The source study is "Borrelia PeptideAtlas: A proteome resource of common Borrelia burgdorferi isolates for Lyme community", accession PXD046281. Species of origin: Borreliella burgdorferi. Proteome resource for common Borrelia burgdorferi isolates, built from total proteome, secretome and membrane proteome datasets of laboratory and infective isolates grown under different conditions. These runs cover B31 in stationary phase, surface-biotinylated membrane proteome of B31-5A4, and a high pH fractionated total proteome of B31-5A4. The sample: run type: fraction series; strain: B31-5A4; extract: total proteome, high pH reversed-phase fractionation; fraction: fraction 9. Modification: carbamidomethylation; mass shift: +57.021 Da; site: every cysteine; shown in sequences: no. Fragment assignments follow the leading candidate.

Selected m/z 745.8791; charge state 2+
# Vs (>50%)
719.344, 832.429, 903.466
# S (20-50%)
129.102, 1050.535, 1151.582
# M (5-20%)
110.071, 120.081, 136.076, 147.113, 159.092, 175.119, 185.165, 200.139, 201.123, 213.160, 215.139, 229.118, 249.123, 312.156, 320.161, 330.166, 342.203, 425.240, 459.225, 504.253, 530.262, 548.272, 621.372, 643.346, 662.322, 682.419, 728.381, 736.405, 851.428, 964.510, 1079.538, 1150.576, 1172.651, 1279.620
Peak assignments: -
Rank 1: not identified